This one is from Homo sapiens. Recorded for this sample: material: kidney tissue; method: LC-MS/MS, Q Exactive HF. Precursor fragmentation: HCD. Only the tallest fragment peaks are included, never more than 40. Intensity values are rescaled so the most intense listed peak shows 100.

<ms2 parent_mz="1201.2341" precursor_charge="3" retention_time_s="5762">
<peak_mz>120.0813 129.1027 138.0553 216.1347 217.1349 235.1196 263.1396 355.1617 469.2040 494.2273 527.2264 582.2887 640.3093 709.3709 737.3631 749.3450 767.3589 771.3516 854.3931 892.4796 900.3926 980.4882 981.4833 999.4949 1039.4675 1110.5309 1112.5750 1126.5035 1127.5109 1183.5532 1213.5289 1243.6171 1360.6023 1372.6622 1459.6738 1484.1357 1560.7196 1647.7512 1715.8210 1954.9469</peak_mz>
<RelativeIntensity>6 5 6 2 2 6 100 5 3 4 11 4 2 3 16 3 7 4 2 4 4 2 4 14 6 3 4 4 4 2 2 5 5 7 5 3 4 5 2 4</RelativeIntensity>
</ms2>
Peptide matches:
* SKYDSSVSGQSSFVTSPAADNIEMLPHYEPIPF selected as M+1, probability 85%
* another sequence or form, probability 15%
Modified residues: none | Elemental formula: C161H238N38O54S | Matched intensity: 84% | Species: Homo sapiens
Fragment annotation:
| m/z | ion |
|---|---|
| 120.08 | imm. F |
| 216.13 | b2 |
| 235.12 | internal PH |
| 263.14 | y2 |
| 355.16 | internal PAAD |
| 469.20 | internal PAADN |
| 494.23 | b4 |
| 527.23 | internal PHYE |
| 582.29 | internal PAADNI |
| 737.36 | internal PHYEPI |
| 749.35 | b7-H2O |
| 767.36 | b7 |
| 854.39 | b8 |
| 981.48 | y8-H2O |
| 999.49 | y8 |
| 1039.47 | b10 |
| 1112.58 | y9 |
| 1126.50 | b11 |
| 1127.51 | b11 iso1 |
| 1213.53 | b12 |
| 1243.62 | y10 |
| 1360.60 | b13 |
| 1372.66 | y11 |
| 1459.67 | b14 |
| 1560.72 | b15 |
| 1647.75 | b16 |